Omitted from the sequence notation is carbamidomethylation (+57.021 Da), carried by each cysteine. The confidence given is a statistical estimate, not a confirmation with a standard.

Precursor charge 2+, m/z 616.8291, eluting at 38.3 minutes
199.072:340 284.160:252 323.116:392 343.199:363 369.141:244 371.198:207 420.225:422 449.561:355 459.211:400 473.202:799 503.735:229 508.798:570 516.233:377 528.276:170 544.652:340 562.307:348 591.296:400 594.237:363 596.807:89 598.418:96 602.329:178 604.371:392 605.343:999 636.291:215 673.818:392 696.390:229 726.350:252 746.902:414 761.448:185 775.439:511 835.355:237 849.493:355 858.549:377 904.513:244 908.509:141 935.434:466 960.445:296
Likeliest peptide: TDLEGLLASGTR [90%]
Mods: none
Formula: C51H89N15O20
Precursor error: +2.3 ppm
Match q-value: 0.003
Protein match: DNA topoisomerase 4 subunit A (parC, Q57DZ5)
Position in protein: 479-490
Protein's organism: Brucella abortus
Neutral mass: 1231.644 Da
Order not shown by the fragments: T1-D2, L3-E4, L6-A8, S9-R12
Explained peaks:
199.072 340 b2-H2O
284.160 252 unassigned
323.116 392 unassigned
343.199 363 unassigned
369.141 244 unassigned
371.198 207 unassigned
420.225 422 y4
449.561 355 unassigned
459.211 400 b4
473.202 799 unassigned
503.735 229 unassigned
508.798 570 y10^2
516.233 377 b5
528.276 170 unassigned
544.652 340 unassigned
562.307 348 unassigned
591.296 400 unassigned
594.237 363 unassigned
596.807 89 unassigned
598.418 96 unassigned
602.329 178 unassigned
604.371 392 unassigned
605.343 999 unassigned
636.291 215 unassigned
673.818 392 unassigned
696.390 229 unassigned
726.350 252 unassigned
746.902 414 unassigned
761.448 185 unassigned
775.439 511 unassigned
835.355 237 unassigned
849.493 355 unassigned
858.549 377 unassigned
904.513 244 unassigned
908.509 141 unassigned
935.434 466 unassigned
960.445 296 unassigned

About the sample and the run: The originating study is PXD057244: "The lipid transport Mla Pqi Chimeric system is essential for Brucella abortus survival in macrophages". This sample is of Brucella abortus origin. The study characterises Mpc, a lipid transport complex with homology to the Mla and Pqi systems, in Brucella abortus, looking at its roles in envelope stress tolerance, macrophage survival and outer membrane vesicle lipid composition. This proteomics dataset is a Strep-tag pull-down of MpcA from a strain carrying chromosomal MpcA-StrepTag, used to identify its interaction partners. The enzyme used for digestion was trypsin. The measurements were made on timsTOF Pro.